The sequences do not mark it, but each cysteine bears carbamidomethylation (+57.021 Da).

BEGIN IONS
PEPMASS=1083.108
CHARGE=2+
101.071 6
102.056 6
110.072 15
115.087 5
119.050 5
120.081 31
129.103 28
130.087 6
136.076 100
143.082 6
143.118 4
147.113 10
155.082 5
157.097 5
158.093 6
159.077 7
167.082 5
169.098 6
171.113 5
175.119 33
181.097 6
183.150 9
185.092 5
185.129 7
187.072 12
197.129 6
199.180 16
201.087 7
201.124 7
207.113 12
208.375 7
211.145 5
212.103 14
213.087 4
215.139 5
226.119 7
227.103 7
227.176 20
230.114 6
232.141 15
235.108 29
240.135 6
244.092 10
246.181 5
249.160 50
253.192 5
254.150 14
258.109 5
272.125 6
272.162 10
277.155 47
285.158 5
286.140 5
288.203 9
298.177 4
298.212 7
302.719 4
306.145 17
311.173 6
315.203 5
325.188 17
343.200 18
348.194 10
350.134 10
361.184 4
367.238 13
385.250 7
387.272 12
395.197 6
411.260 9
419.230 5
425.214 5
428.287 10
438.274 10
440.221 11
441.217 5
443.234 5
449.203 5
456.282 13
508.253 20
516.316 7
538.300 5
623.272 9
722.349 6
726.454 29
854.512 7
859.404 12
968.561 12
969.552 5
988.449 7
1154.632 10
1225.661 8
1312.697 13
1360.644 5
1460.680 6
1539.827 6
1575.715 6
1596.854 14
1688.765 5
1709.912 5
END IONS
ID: ILASALGGGLSAWNQPIEVIR (confidence 0.99)
Formula: C98H161N27O28
Theoretical neutral mass: 2164.2004 Da
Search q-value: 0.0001
From protein: Mitochondrial DNA replication protein YHM2 (NCU01689, V5INK3)
Position in protein: 221-241
Species: Neurospora crassa
Fragment assignments: imm(Q) (101.071), imm(E) (102.056), y(1)-NH3 (158.093), y(1) (175.119), a(2) (199.180), internal ASA-H2O (212.103), b(2) (227.176), internal ASA (230.114), internal LAS-H2O (254.150), internal LAS (272.162), internal LGGG (285.158), y(2) (288.203), b(3) (298.212), internal LASA (343.200), b(4)-H2O (367.238), b(4) (385.250), y(3) (387.272), a(5) (428.287), b(5)-H2O (438.274), b(5) (456.282), y(4) (516.316), y(6) (726.454), y(7) (854.512), y(8) (968.561), y(9) (1154.632), y(10) (1225.661), y(11) (1312.697), y(14) (1539.827), y(15) (1596.854), y(16) (1709.912)

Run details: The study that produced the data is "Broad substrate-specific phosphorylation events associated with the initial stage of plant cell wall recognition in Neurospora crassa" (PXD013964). Sample species: Neurospora crassa. Enzymatic digestion was performed using trypsin. The instrument was Q Exactive.